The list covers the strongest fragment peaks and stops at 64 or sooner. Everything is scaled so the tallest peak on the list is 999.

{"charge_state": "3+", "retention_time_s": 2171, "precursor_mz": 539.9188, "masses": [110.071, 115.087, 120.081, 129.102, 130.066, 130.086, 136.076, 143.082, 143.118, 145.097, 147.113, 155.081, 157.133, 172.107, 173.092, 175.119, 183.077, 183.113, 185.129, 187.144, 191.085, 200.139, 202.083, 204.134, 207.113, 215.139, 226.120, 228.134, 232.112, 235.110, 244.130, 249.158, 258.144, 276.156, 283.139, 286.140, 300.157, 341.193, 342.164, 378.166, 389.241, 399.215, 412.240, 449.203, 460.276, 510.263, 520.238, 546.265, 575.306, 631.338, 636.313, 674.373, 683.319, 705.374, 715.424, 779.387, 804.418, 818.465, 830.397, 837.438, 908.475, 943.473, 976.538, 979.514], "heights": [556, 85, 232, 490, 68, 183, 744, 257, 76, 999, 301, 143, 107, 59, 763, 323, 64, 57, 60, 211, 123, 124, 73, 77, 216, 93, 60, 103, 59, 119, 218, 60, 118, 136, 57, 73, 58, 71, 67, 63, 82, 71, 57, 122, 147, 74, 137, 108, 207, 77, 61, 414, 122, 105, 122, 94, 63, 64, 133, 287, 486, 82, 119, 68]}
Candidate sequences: {"SMQGDGVLFHGEGQR": "probable, 90%"}
PTMs: none
Calculated mass: 1616.7365 Da
Precursor error: -1.2 ppm
Explained intensity: 16%
Bonds covered: 6 of 14
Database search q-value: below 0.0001
Neutral mass: 1616.735 Da
Residues whose order the peaks leave open: S1-Q3, G4-V7, G11-Q14
Identified fragments: 175.119 is y_1 +R, 546.265 is y_5, 683.319 is y_6 +H, 342.164 is y_6^2+, 830.397 is y_7 +F, 943.473 is y_8 +L, 636.313 is y_12^2+, 191.085 is a_2, 110.071 is imm H, 120.081 is imm F

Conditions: organism=Oryctolagus cuniculus. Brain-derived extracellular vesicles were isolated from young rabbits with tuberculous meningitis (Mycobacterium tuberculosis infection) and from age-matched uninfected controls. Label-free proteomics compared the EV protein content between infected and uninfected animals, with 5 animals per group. The sample: material: brain-derived extracellular vesicles. Enzyme: trypsin. The experiment used Orbitrap Exploris 240 as its mass spectrometer.